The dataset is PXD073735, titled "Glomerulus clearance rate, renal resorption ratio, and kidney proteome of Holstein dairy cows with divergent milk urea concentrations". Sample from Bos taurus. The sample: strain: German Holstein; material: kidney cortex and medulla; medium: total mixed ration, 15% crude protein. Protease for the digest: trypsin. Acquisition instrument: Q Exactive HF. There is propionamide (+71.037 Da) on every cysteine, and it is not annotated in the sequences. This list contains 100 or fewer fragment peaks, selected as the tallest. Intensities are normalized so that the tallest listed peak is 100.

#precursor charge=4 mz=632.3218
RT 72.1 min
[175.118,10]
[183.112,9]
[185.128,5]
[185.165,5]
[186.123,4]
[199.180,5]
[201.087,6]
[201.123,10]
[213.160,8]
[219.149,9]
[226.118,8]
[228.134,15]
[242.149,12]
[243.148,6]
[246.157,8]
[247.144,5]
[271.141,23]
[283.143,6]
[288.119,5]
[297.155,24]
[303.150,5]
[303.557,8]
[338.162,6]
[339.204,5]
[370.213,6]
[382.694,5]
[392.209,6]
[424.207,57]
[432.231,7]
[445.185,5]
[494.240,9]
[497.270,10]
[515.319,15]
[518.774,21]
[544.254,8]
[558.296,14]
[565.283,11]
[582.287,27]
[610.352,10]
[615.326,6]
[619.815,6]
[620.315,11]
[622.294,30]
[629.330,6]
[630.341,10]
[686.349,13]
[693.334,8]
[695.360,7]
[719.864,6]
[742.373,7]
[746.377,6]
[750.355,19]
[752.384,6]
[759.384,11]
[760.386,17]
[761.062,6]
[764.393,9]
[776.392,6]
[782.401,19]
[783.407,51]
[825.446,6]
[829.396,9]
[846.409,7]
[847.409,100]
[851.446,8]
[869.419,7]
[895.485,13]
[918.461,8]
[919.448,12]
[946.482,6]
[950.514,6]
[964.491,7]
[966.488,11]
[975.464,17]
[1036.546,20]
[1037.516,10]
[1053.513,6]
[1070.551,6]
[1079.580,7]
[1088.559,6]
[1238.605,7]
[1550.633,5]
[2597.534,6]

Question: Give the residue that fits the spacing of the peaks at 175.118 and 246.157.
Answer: Gap 71.039: alanine (A), residue mass 71.037.

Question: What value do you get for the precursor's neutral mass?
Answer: The m/z less the proton mass (1.00728), all multiplied by 4, is 2525.258 Da.

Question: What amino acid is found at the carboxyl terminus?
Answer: That is arginine (R).

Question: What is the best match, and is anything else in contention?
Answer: LSPAQLGDICVGNVLQPGAGATM[Oxidation]AR
Estimated probability: 0.90

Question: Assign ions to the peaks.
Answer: 175.118 -> y(1), 183.112 -> b(2)-H2O, 201.123 -> b(2), 226.118 -> internal PGA, 246.157 -> y(2), 271.141 -> internal VGN, 283.143 -> y(5) 2+, 297.155 -> internal PAQ, 338.162 -> y(7)-H2O 2+, 339.204 -> internal LQP, 392.209 -> y(9)-CH4SO 2+, 424.207 -> y(9) 2+, 445.185 -> internal CVGN, 494.240 -> y(4), 497.270 -> b(5), 558.296 -> y(6)-CH4SO, 582.287 -> internal PAQLGD, 610.352 -> b(6), 622.294 -> y(6), 693.334 -> y(7), 750.355 -> y(8), 764.393 -> b(8)-H2O, 782.401 -> b(8), 783.407 -> y(9)-CH4SO, 829.396 -> y(9)-H2O, 847.409 -> y(9), 895.485 -> b(9), 975.464 -> y(10), 1070.551 -> y(11)-H2O, 1088.559 -> y(11)

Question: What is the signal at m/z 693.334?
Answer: m/z 693.334 is labelled y(7), which refers to the last 7 residues (AGATMAR), charge 1+.

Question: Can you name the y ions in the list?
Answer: y1, y2, y4, y5, y6, y7, y8, y9, y10 and y11.

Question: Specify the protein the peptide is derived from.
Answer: Acetyl-CoA acyltransferase 1 (ACAA1, Q3ZC41), residues 78 to 102.